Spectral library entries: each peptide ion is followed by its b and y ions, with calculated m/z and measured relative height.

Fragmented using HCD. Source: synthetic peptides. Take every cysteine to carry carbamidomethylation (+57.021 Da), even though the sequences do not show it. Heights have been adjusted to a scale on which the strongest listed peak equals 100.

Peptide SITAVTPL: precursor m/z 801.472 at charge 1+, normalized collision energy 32
229.155|100% <y2>;373.208|97% <b4>;330.202|61% <y3>;201.123|45% <b2>;302.171|36% <b3>;573.324|33% <b6>;472.277|27% <b5>

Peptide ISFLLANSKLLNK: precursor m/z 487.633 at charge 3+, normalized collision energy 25
674.403|100% <y12++>;630.887|79% <y11++>;500.811|30% <y9++>;557.353|28% <y10++>;201.123|19% <b2>;887.531|12% <y8>;261.156|10% <y2>;1000.615|9% <y9>;348.192|8% <b3>;444.269|8% <y8++>;
816.494|7% <y7>;374.240|3% <y3>;461.276|3% <b4>;487.324|3% <y4>;147.113|2% <y1>;408.751|2% <y7++>;702.451|2% <y6>;1113.699|2% <y10>;487.787|1% <b9++>;615.419|1% <y5>;
1087.651|1% <b10>

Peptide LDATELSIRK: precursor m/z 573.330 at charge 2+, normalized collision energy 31
147.113|100% <y1>;229.118|89% <b2>;846.504|46% <y7>;300.155|44% <b3>;459.274|44% <y8++>;745.457|42% <y6>;516.788|32% <y9++>;503.330|30% <y4>;1032.568|18% <y9>;423.756|17% <y7++>;
416.298|15% <y3>;401.203|8% <b4>;500.277|6% <b9++>;530.246|6% <b5>

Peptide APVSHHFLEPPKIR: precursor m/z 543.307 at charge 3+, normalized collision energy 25
305.705|100% <y5++>;610.404|83% <y5>;730.412|70% <y12++>;509.759|69% <b9++>;680.878|59% <y11++>;169.097|28% <b2>;445.238|27% <b8++>;568.832|23% <y9++>;778.938|23% <y13++>;513.351|22% <y4>;
1018.510|22% <b9>;739.446|20% <y6>;637.362|17% <y10++>;388.696|16% <b7++>;558.285|12% <b10++>;852.530|12% <y7>;268.166|9% <b3>;175.119|8% <y1>;629.315|8% <b6>;500.303|6% <y8++>;
999.599|6% <y8>;776.384|5% <b7>;315.161|3% <b6++>;355.198|3% <b4>;370.227|3% <y6++>;492.257|3% <b5>;889.468|3% <b8>;1136.657|3% <y9>;257.179|2% <y4++>;416.298|2% <y3>